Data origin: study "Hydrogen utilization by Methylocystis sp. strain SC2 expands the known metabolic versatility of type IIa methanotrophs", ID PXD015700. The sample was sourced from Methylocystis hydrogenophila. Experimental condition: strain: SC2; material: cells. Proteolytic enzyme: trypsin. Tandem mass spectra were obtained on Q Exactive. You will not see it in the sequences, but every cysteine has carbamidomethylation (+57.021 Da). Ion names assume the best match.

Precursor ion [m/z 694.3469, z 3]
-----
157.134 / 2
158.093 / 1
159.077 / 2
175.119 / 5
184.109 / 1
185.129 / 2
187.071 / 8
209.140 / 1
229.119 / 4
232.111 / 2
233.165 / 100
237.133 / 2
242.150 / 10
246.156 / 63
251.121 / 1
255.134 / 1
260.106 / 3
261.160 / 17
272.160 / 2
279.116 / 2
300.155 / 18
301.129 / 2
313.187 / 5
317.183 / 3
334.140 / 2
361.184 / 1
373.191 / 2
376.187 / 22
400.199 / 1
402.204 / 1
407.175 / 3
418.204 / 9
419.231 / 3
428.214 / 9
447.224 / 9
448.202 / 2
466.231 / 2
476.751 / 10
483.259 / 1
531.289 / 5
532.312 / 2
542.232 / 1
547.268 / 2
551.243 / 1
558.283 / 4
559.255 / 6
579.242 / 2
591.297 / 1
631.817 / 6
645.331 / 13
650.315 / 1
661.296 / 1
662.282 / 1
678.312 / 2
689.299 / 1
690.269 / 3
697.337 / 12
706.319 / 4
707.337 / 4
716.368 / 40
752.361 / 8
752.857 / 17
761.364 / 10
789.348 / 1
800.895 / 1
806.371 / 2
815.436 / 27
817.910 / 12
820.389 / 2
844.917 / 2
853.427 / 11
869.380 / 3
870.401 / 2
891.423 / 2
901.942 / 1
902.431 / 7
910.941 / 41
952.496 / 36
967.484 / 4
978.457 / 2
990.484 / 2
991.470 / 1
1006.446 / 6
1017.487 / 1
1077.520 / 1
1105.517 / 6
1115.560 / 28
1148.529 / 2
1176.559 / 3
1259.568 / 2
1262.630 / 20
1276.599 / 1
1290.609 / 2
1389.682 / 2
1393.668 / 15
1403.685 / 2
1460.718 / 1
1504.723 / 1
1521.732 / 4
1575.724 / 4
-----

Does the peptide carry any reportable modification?
No, none.

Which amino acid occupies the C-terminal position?
Arginine [R].

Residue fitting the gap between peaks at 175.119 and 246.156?
The spacing of 71.037 matches alanine (A), whose residue mass is 71.037.

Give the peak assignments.
233.165,a2
246.156,y2
910.941,y16^2
716.368,y7
952.496,y9
1115.560,y10
815.436,y8
376.187,b3
1262.630,y11
300.155,int. IDA
261.160,b2
752.857,y13-NH3^2
1393.668,y12
645.331,y6
697.337,y12^2
817.910,y14^2
853.427,y15^2
476.751,y9^2
761.364,y13^2
242.150,int. LQ
418.204,y4
428.214,int. DALQ
447.224,b4
752.361,y13-H2O^2
187.071,int. DA
902.431,y16-NH3^2
631.817,y11^2
175.119,y1
531.289,y5
313.187,int. ALQ
967.484,y17^2
558.283,y10^2
1521.732,y13
229.119,int. ID
260.106,int. QM
419.231,a4
407.175,int. QMF
159.077,int. DA-CO
237.133,int. HV
373.191,int. LQM
157.134,int. AL-CO
301.129,int. YH
185.129,int. AL
579.242,int. MFYH
844.917,y15-NH3^2
279.116,int. MF
547.268,int. FYHV
232.111,int. QM-CO
158.093,y1-NH3
251.121,int. MF-CO
361.184,y3
209.140,int. HV-CO
400.199,int. YHV
901.942,y16-H2O^2

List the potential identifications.
FIDALQMFYHVANIGDAR (near certain)